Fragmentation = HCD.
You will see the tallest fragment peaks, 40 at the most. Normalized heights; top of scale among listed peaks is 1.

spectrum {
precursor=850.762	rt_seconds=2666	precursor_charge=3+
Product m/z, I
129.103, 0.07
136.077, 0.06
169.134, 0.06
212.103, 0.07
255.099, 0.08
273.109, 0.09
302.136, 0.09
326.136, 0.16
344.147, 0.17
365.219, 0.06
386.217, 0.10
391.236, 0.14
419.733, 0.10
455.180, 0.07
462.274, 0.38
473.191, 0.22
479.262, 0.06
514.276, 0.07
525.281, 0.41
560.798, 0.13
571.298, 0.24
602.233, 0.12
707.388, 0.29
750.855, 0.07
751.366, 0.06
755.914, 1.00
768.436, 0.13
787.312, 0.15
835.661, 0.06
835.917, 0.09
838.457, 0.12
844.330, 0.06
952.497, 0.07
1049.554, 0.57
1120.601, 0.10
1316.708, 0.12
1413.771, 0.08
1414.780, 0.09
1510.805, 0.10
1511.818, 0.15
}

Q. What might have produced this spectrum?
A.
  [+42.0106]-ETAEEQGGPVPPPVAPGGPGLGGAPGGR (99%)

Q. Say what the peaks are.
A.
  212.103 GGP internal
  255.099 b2-H2O
  273.109 b2
  302.136 TAE internal
  326.136 b3-H2O
  344.147 b3
  365.219 PPVA internal
  386.217 y4
  391.236 PVPP internal
  419.733 y10^2
  455.180 b4-H2O
  462.274 PPPVA internal
  473.191 b4
  479.262 PVAPGG internal
  514.276 y6
  525.281 y13^2
  560.798 y14^2
  571.298 y7
  602.233 b5
  707.388 y17^2
  755.914 y18^2
  787.312 b7
  838.457 y10
  844.330 b8
  952.497 y12
  1049.554 y13
  1120.601 y14
  1316.708 y16
  1413.771 y17
  1414.780 y17+i
  1510.805 y18
  1511.818 y18+i

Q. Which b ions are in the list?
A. b2, b3, b4, b5, b7 and b8.

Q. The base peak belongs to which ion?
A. That's y18^2 at m/z 755.914, in other words the last 18 residues (PPPVAPGGPGLGGAPGGR), charge 2+.